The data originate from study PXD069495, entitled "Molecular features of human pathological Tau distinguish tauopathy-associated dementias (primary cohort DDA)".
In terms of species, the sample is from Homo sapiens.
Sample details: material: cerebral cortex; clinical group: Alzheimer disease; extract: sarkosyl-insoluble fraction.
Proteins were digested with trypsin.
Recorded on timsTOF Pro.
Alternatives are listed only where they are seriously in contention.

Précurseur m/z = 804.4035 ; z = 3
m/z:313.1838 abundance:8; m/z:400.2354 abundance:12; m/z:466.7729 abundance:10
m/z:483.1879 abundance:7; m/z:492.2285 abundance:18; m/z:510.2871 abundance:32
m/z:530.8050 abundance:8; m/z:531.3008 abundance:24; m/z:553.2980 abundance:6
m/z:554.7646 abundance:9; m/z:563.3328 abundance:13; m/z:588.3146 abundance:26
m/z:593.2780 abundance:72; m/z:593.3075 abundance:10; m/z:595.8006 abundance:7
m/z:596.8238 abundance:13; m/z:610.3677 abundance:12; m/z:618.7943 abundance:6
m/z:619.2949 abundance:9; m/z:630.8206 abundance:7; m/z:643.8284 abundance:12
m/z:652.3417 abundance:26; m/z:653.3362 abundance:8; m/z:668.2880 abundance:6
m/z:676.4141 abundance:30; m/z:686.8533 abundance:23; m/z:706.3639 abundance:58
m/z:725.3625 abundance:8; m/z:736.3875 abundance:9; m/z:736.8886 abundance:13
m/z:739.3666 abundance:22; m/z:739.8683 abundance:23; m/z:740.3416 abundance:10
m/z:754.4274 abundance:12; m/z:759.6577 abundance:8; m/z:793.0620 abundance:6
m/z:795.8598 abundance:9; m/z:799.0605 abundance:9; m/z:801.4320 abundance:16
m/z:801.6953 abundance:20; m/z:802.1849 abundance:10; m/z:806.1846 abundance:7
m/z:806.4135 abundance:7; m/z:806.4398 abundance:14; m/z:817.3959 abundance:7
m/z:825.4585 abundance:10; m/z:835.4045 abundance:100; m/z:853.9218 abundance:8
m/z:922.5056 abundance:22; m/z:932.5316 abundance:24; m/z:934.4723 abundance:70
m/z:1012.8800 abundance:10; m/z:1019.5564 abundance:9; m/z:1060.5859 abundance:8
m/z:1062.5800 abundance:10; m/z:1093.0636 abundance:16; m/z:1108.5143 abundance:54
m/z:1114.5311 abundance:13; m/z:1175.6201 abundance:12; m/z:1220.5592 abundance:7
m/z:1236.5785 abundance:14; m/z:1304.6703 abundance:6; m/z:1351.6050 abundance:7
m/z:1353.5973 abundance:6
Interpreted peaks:
492.2285 → y4
593.2780 → y5
706.3639 → y6
835.4045 → y7
934.4723 → y8
1108.5143 → y9
554.7646 → y9²⁺
1236.5785 → y10
618.7943 → y10²⁺
1351.6050 → y11
740.3416 → y12²⁺
313.1838 → b3
563.3328 → b5
676.4141 → b6
932.5316 → b8
466.7729 → b8²⁺
1060.5859 → b9
530.8050 → b9²⁺
1175.6201 → b10
588.3146 → b10²⁺
652.3417 → b11²⁺
739.3666 → b12²⁺
817.3959 → y7-H2O
795.8598 → y13-NH3²⁺
643.8284 → b11-NH3²⁺
619.2949 → y10²⁺ isotope
739.8683 → b12²⁺ isotope
Peptide call: LAQIHIQQQDQC[+71.0371]VEITEESK
P(correct): 0.99
Mods: propionamide on C12
Monoisotopic mass: 2410.1798 Da
Mass error: +3.7 ppm
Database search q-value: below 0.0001
Species: Homo sapiens
Precursor neutral mass: 2410.189 Da
Order not fixed by the main ion series: L1-Q3, I4-H5, E17-K20